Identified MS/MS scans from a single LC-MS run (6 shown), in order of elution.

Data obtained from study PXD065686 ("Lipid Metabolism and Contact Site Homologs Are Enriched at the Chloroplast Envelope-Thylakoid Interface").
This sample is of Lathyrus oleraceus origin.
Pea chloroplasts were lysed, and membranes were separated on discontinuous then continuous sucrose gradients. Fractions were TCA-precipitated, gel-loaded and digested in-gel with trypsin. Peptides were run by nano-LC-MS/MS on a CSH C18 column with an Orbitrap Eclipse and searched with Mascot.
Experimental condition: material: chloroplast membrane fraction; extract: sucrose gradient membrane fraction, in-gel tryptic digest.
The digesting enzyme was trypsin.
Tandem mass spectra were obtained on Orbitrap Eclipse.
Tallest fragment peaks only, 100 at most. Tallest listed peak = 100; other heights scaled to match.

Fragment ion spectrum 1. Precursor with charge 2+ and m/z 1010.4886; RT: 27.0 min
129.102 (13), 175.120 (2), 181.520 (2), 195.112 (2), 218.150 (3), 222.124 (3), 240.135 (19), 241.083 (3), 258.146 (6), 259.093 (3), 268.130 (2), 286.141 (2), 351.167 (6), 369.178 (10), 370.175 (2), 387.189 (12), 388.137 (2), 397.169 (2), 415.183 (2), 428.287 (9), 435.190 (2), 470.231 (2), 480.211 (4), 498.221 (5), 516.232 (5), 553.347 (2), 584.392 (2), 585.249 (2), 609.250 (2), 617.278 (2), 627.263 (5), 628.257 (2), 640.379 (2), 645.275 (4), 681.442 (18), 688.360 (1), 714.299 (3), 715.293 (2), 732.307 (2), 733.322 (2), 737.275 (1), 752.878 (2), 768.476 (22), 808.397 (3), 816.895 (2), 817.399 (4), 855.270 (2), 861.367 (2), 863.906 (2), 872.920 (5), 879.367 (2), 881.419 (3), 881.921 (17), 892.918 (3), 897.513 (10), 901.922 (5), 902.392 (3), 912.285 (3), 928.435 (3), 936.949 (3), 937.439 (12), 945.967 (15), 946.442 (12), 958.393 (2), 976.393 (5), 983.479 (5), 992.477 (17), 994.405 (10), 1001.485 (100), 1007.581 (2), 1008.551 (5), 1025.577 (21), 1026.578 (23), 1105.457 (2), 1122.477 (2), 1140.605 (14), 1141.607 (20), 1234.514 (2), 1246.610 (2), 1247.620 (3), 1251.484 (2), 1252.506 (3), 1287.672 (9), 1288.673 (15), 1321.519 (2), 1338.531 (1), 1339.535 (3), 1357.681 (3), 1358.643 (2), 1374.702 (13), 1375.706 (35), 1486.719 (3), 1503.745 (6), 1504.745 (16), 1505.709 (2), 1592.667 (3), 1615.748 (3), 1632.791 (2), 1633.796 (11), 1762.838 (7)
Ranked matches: {"EKEEESFDQESPRPIAK via the M+1 peak": "99%"}
Modified residues: none; Calculated monoisotopic mass: 2017.9593 Da; Bonds covered: 13 of 16
What each peak is: 218.150: y2 +AK | 428.287: y4 +PI | 584.392: y5 +R | 681.442: y6 +P | 768.476: y7 +S | 897.513: y8 +E | 1025.577: y9 +Q | 1140.605: y10 +D | 1287.672: y11 +F | 1374.702: y12 +S | 1503.745: y13 +E | 1632.791: y14 +E | 816.895: y14^2 | 881.419: y15^2 +E | 258.146: b2 +EK | 387.189: b3 +E | 516.232: b4 +E | 645.275: b5 +E | 732.307: b6 +S | 879.367: b7 +F | 994.405: b8 +D | 1338.531: b11 +QES | 129.102: y1-H2O | 1008.551: y9-NH3 | 1357.681: y12-NH3 | 1486.719: y13-NH3 | 1615.748: y14-NH3 | 240.135: b2-H2O | 369.178: b3-H2O | 498.221: b4-H2O | 627.263: b5-H2O | 714.299: b6-H2O | 861.367: b7-H2O | 976.393: b8-H2O | 1321.519: b11-NH3 | 928.435: b16-NH3^2 | 617.278: a5 | 1001.485: prec-NH3^2 | 241.083: int. EE-H2O | 259.093: int. EE | 388.137: int. EEE | 817.399: y14^2 isotope | 881.921: y15^2 isotope | 1026.578: y9 isotope | 1141.607: y10 isotope | 1288.673: y11 isotope | 1339.535: b11 isotope | 1375.706: y12 isotope | 1504.745: y13 isotope | 1633.796: y14 isotope

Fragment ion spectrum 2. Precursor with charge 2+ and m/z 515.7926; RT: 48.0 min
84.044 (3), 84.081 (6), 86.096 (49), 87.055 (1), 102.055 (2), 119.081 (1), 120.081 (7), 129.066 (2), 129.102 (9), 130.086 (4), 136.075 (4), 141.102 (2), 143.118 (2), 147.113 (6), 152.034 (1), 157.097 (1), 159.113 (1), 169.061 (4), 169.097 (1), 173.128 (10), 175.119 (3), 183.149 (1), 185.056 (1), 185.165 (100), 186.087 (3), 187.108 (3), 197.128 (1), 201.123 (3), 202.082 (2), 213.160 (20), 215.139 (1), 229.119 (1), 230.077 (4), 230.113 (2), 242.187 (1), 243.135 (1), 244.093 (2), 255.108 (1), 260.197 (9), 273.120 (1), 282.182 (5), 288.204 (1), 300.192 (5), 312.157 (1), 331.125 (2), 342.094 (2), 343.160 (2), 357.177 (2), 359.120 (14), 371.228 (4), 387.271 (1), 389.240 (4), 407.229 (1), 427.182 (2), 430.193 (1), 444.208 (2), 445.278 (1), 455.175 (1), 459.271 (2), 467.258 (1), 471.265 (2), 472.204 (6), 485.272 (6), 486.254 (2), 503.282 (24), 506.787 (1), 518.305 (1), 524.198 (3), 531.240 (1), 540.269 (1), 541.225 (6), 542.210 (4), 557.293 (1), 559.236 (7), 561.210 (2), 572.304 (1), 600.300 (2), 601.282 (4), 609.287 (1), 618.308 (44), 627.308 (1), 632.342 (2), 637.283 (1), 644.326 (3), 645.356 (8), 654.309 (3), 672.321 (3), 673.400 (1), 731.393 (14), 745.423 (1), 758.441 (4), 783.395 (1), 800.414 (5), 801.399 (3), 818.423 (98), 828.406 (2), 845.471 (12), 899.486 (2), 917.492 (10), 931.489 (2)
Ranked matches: {"LVSLN[+0.9840]NEIK": "99%"}
Modified residues: deamidation on N5; Calculated monoisotopic mass: 1029.5706 Da; Bonds covered: 8 of 8
What each peak is: 147.113: y1 +K | 260.197: y2 +I | 389.240: y3 +E | 503.282: y4 +N | 618.308: y5 +N[+0.9840] | 731.393: y6 +L | 818.423: y7 +S | 917.492: y8 +V | 213.160: b2 +LV | 300.192: b3 +S | 129.102: y1-H2O | 130.086: y1-NH3 | 242.187: y2-H2O | 371.228: y3-H2O | 485.272: y4-H2O | 486.254: y4-NH3 | 600.300: y5-H2O | 601.282: y5-NH3 | 800.414: y7-H2O | 801.399: y7-NH3 | 899.486: y8-H2O | 282.182: b3-H2O | 185.165: a2 | 506.787: prec-H2O^2 | 159.113: int. VS-CO | 169.097: int. VS-H2O | 173.128: int. SL-CO | 187.108: int. VS | 201.123: int. SL | 202.082: int. N[+0.9840]N-CO | 215.139: int. EI-CO | 229.119: int. LN[+0.9840] | 230.077: int. N[+0.9840]N | 243.135: int. EI | 244.093: int. NE | 343.160: int. LN[+0.9840]N | 357.177: int. NEI | 359.120: int. N[+0.9840]NE | 430.193: int. SLN[+0.9840]N | 472.204: int. LN[+0.9840]NE | 84.044: imm E-H2O | 84.081: imm K-NH3 | 86.096: imm L/I | 87.055: imm N | 102.055: imm E

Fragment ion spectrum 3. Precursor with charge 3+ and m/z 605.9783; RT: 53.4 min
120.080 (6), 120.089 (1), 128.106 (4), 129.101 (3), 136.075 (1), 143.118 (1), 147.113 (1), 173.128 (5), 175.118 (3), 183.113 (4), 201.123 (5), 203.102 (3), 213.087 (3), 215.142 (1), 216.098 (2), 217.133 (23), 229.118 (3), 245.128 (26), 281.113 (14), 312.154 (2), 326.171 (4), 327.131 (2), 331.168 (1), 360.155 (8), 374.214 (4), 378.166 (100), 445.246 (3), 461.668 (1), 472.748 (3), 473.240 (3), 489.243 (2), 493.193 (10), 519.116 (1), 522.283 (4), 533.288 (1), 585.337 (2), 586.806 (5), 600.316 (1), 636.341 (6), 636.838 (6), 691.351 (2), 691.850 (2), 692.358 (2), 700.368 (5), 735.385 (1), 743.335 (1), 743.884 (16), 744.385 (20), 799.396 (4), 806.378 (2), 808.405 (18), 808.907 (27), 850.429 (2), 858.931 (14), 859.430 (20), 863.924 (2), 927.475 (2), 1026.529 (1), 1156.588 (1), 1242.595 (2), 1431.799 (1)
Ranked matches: {"VTESQVEVAIRDN[+0.9840]AQR": "95%"}
Modified residues: deamidation on N13; Calculated monoisotopic mass: 1814.9123 Da; Bonds covered: 11 of 15
What each peak is: 175.118: y1 +R | 374.214: y3 +AQ | 489.243: y4 +N[+0.9840] | 245.128: y4^2 | 472.748: y8^2 | 522.283: y9^2 +V | 586.806: y10^2 +E | 636.341: y11^2 +V | 700.368: y12^2 +Q | 743.884: y13^2 +S | 808.405: y14^2 +E | 858.931: y15^2 +T | 201.123: b2 +VT | 743.335: y6-NH3 | 927.475: y8-NH3 | 1026.529: y9-NH3 | 691.850: y12-NH3^2 | 799.396: y14-H2O^2 | 183.113: b2-H2O | 312.154: b3-H2O | 173.128: a2 | 636.838: y11^2 isotope | 692.358: y12-NH3^2 isotope | 744.385: y13^2 isotope | 808.907: y14^2 isotope | 859.430: y15^2 isotope

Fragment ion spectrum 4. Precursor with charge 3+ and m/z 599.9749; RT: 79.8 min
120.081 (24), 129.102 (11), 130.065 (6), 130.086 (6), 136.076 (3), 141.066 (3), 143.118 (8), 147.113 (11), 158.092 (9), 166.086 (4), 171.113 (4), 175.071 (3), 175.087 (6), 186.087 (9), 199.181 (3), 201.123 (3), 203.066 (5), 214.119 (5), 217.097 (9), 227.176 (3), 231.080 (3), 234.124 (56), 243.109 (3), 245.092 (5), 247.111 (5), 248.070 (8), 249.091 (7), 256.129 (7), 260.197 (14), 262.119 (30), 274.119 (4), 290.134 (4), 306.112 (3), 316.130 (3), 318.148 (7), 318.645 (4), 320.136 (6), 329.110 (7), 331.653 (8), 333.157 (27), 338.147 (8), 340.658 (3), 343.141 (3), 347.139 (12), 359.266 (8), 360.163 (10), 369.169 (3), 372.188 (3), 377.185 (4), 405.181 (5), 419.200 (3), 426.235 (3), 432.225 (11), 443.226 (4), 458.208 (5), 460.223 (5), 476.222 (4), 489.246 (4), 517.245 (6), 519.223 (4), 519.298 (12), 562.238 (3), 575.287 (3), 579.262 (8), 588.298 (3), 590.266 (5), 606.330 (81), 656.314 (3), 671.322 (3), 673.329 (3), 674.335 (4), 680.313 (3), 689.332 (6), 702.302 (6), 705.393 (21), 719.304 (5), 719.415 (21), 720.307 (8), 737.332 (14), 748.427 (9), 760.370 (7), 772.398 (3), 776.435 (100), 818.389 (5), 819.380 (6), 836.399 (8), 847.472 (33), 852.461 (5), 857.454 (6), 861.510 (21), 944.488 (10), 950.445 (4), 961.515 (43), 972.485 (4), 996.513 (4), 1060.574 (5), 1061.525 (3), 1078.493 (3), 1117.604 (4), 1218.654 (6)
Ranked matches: {"NFAVM[+15.9949]TGVNAGISC[+57.0215]VLK via the M+1 peak": "99%"}
Modified residues: oxidation on M5 and carbamidomethylation on C14; Calculated monoisotopic mass: 1795.8961 Da; Bonds covered: 15 of 16
What each peak is: 147.113: y1 +K | 260.197: y2 +L | 359.266: y3 +V | 519.298: y4 +C[+57.0215] | 606.330: y5 +S | 719.415: y6 +I | 776.435: y7 +G | 847.472: y8 +A | 961.515: y9 +N | 1117.604: y11 +GV | 1218.654: y12 +T | 262.119: b2 +NF | 333.157: b3 +A | 432.225: b4 +V | 579.262: b5 +M[+15.9949] | 680.313: b6 +T | 737.332: b7 +G | 836.399: b8 +V | 950.445: b9 +N | 1078.493: b11 +AG | 129.102: y1-H2O | 130.086: y1-NH3 | 944.488: y9-NH3 | 245.092: b2-NH3 | 316.130: b3-NH3 | 562.238: b5-NH3 | 673.329: b7-CH4SO | 720.307: b7-NH3 | 772.398: b8-CH4SO | 818.389: b8-H2O | 819.380: b8-NH3 | 234.124: a2 | 143.118: int. AV-CO | 158.092: int. NA-CO | 171.113: int. AV | 186.087: int. NA | 201.123: int. IS | 214.119: int. VN | 231.080: int. M[+15.9949]T-H2O | 243.109: int. NAG | 247.111: int. VM[+15.9949] | 248.070: int. SC[+57.0215] | 249.091: int. M[+15.9949]T | 306.112: int. M[+15.9949]TG | 318.148: int. AVM[+15.9949] | 347.139: int. SC[+57.0215]V | 372.188: int. TGVN | 405.181: int. VM[+15.9949]TG | 419.200: int. AVM[+15.9949]T | 460.223: int. ISC[+57.0215]V | 120.081: imm F | 674.335: b7-CH4SO isotope

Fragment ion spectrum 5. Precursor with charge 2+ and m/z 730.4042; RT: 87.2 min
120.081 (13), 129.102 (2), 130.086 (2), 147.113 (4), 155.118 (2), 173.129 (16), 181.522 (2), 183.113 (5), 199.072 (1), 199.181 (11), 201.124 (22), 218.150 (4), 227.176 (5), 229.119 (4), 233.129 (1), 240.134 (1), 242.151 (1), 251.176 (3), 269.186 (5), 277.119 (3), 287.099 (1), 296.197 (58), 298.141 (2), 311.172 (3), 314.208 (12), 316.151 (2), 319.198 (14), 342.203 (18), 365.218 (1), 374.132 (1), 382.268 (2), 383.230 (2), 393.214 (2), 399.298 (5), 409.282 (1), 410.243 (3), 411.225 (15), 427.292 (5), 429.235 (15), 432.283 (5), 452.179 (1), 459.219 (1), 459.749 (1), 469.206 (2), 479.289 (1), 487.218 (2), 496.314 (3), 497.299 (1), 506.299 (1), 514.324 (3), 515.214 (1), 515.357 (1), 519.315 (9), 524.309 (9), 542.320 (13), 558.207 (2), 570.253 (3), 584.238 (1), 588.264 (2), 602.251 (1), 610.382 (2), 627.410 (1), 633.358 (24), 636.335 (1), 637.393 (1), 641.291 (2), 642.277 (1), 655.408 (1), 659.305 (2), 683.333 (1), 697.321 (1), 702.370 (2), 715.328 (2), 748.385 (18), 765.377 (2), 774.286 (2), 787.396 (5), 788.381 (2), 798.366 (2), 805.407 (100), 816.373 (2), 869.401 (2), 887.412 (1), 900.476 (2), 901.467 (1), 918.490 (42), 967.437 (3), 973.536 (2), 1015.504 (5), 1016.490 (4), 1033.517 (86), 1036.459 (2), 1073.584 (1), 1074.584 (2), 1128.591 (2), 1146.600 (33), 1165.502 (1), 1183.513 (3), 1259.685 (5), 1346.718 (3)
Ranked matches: {"LSLLDIGN[+0.9840]NSLTAK": "95%"}
Modified residues: deamidation on N8; Calculated monoisotopic mass: 1458.7930 Da; Bonds covered: 13 of 13; Organism: Pisum sativum
What each peak is: 147.113: y1 +K | 218.150: y2 +A | 319.198: y3 +T | 432.283: y4 +L | 519.315: y5 +S | 633.358: y6 +N | 748.385: y7 +N[+0.9840] | 805.407: y8 +G | 918.490: y9 +I | 459.749: y9^2 | 1033.517: y10 +D | 1146.600: y11 +L | 1259.685: y12 +L | 1346.718: y13 +S | 201.124: b2 +LS | 314.208: b3 +L | 427.292: b4 +L | 542.320: b5 +D | 655.408: b6 +I | 129.102: y1-H2O | 130.086: y1-NH3 | 787.396: y8-H2O | 788.381: y8-NH3 | 900.476: y9-H2O | 901.467: y9-NH3 | 1015.504: y10-H2O | 1016.490: y10-NH3 | 1128.591: y11-H2O | 183.113: b2-H2O | 296.197: b3-H2O | 409.282: b4-H2O | 524.309: b5-H2O | 637.393: b6-H2O | 173.129: a2 | 399.298: a4 | 514.324: a5 | 627.410: a6 | 199.181: int. LL-CO | 227.176: int. LL | 229.119: int. LD | 287.099: int. GN[+0.9840]N | 342.203: int. LLD | 374.132: int. GN[+0.9840]NS | 429.235: int. SLLD

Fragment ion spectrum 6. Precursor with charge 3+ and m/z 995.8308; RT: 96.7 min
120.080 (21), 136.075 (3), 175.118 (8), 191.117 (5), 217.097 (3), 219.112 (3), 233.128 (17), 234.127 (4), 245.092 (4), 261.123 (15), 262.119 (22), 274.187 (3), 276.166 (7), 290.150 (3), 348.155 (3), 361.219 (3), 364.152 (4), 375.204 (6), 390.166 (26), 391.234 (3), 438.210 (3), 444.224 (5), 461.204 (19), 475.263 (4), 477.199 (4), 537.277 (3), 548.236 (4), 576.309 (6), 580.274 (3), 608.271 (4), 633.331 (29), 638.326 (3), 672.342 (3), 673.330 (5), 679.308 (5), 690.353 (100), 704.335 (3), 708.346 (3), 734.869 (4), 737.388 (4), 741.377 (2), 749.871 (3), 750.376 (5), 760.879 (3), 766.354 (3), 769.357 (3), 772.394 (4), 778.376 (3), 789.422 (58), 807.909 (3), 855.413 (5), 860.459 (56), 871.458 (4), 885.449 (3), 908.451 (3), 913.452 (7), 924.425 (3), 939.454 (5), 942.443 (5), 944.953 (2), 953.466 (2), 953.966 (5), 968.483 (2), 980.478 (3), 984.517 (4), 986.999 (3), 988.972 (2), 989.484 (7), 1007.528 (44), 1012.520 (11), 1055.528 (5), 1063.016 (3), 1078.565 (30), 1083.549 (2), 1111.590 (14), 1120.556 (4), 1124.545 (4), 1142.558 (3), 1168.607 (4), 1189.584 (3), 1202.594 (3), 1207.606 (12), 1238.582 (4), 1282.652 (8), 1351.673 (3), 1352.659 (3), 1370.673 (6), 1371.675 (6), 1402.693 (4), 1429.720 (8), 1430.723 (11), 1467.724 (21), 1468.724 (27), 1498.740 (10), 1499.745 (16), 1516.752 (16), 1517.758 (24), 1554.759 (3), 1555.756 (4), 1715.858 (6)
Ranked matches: {"FNLSLSGGHVVGNFSPYEAFAVGGTNSVR via the M+2 peak": "99%"}
Modified residues: none; Calculated monoisotopic mass: 2982.4624 Da; Bonds covered: 22 of 28; Organism: Pisum sativum
What each peak is: 175.118: y1 +R | 274.187: y2 +V | 361.219: y3 +S | 475.263: y4 +N | 576.309: y5 +T | 633.331: y6 +G | 690.353: y7 +G | 789.422: y8 +V | 860.459: y9 +A | 1007.528: y10 +F | 1078.565: y11 +A | 1207.606: y12 +E | 1370.673: y13 +Y | 1467.724: y14 +P | 1554.759: y15 +S | 262.119: b2 +FN | 375.204: b3 +L | 913.452: b9 | 1012.520: b10 +V | 1111.590: b11 +V | 1168.607: b12 +G | 1282.652: b13 +N | 1429.720: b14 +F | 1516.752: b15 +S | 953.466: b18^2 +PYE | 988.972: b19^2 +A | 672.342: y7-H2O | 673.330: y7-NH3 | 772.394: y8-NH3 | 1189.584: y12-H2O | 1352.659: y13-H2O | 1124.545: y22-NH3^2 | 245.092: b2-NH3 | 444.224: b4-H2O | 1498.740: b15-H2O | 749.871: b15-H2O^2 | 750.376: b15-NH3^2 | 944.953: b18-NH3^2 | 234.127: a2 | 989.484: prec-NH3^3 | 191.117: int. AF-CO | 219.112: int. AF | 233.128: int. PY-CO | 261.123: int. PY | 290.150: int. AFA | 348.155: int. SPY | 364.152: int. YEA | 390.166: int. PYE | 461.204: int. PYEA | 477.199: int. SPYE | 608.271: int. PYEAF | 679.308: int. PYEAFA | 120.080: imm F | 136.075: imm Y | 953.966: b18^2 isotope | 1371.675: y13 isotope | 1430.723: b14 isotope | 1468.724: y14 isotope | 1499.745: b15-H2O isotope | 1517.758: b15 isotope | 1555.756: y15 isotope